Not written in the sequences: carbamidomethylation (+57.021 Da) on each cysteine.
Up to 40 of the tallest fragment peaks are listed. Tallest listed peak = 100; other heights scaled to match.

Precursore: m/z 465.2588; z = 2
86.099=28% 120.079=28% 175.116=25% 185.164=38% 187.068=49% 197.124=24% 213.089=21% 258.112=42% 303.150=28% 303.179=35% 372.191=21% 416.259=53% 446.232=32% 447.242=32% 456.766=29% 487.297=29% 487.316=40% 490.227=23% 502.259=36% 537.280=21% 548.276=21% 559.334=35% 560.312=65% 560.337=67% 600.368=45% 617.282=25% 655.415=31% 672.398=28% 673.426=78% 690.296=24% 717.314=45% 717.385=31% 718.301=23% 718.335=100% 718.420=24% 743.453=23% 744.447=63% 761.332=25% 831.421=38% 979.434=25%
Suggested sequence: DAALLEAAR
Estimated confidence: 98%
Modifications: none
Mass error: +5.6 ppm
Protein: Mitochondrial disaggregase (CLPB, Q9H078)
Residues: 135-143
Taxon: Homo sapiens
Neutral mass: 928.503 Da
Order taken from the database: D1-A2, E6-A8
Fragment matches:
86.099=28% [L/I immonium] 120.079=28% [none] 175.116=25% [y1] 185.164=38% [none] 187.068=49% [b2] 197.124=24% [none] 213.089=21% [none] 258.112=42% [b3] 303.150=28% [none] 303.179=35% [none] 372.191=21% [none] 416.259=53% [none] 446.232=32% [y4] 447.242=32% [none] 456.766=29% [none] 487.297=29% [none] 487.316=40% [none] 490.227=23% [none] 502.259=36% [none] 537.280=21% [none] 548.276=21% [none] 559.334=35% [none] 560.312=65% [none] 560.337=67% [none] 600.368=45% [none] 617.282=25% [none] 655.415=31% [none] 672.398=28% [y6] 673.426=78% [none] 690.296=24% [none] 717.314=45% [none] 717.385=31% [none] 718.301=23% [none] 718.335=100% [none] 718.420=24% [none] 743.453=23% [y7] 744.447=63% [none] 761.332=25% [none] 831.421=38% [none] 979.434=25% [none]

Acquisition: The analysed material came from Homo sapiens. Sample conditions: material: induced pluripotent stem cells; strain: 32R1-P32. Peptides were produced with trypsin as the protease. The mass spectrometer was TripleTOF 5600.